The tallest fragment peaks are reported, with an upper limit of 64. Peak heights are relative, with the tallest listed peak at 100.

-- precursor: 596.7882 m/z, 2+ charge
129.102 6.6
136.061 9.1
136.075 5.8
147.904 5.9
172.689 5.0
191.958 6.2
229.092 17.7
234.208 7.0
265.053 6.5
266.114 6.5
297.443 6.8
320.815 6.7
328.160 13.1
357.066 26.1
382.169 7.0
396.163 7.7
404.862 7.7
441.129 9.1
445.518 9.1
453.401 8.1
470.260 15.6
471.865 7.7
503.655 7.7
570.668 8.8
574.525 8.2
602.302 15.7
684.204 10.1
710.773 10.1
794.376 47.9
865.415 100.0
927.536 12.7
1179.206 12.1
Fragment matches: {"794.376": "y7", "865.415": "y8 +A", "229.092": "b2 +NN", "328.160": "b3 +V", "382.169": "b4-NH3"}
Top hit: NNVAGTGFEQR
Certainty: very likely
Formula: C49H77N17O18
Monoisotopic mass: 1191.5632 Da
Mass error: -1.2 ppm
Cleavages seen: 3 of 10
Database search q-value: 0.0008
Neutral mass: 1191.562 Da

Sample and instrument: The sample material stems from Arabidopsis thaliana. Experimental condition: strain: Col-0; extract: anti-YFP co-immunoprecipitate. Proteolysis: trypsin. Data acquired on Q Exactive. Multiply charged fragments may be listed at their singly charged m/z, since the data were charge-deconvoluted.